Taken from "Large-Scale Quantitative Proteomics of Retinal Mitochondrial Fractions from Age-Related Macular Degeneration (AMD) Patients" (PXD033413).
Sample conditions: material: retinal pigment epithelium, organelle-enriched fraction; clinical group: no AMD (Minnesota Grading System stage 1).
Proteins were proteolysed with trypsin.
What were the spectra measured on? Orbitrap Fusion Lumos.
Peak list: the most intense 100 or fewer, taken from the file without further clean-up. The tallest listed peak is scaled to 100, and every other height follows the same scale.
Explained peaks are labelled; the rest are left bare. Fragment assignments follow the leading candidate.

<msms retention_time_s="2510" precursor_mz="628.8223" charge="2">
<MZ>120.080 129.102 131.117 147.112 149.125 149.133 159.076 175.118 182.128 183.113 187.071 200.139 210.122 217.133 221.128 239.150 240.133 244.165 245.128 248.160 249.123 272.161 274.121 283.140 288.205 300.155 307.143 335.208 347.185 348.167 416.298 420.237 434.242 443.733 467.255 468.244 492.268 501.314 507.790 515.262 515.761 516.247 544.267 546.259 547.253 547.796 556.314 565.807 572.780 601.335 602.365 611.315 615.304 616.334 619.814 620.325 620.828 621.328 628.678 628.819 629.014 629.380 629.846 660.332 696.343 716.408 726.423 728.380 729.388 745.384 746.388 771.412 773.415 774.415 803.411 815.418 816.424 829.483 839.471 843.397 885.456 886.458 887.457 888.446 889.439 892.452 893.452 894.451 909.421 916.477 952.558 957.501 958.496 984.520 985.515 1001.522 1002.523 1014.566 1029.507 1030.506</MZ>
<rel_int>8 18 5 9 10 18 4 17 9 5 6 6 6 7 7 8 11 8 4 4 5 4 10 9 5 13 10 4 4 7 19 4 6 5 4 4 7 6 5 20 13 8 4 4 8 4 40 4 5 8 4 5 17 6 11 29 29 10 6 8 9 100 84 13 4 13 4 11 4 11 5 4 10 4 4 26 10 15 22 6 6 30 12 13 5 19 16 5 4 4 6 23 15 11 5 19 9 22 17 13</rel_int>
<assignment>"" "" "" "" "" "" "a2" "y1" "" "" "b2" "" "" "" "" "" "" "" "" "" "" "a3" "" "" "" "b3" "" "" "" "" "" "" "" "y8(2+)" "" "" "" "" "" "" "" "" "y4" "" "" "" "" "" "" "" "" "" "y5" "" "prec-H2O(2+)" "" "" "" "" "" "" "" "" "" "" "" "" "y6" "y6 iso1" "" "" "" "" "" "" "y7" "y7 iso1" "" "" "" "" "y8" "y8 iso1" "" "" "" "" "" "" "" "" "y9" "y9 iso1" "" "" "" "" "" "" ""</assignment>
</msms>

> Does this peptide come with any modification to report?
No.

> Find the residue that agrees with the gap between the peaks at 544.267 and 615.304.
They sit 71.037 apart, and that matches alanine (A) (residue mass 71.037).

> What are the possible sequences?
GEIAASIATHMR
Conf.: 99%

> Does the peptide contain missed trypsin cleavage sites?
No, none.

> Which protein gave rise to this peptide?
Protein SCO1 homolog, mitochondrial (SCO1, O75880), residues 284 to 295.

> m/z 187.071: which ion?
Ion b2 is the peak at m/z 187.071: the first 2 residues (GE), charge 1+.

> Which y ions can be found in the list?
y1, y4, y5, y6, y7, y8 and y9.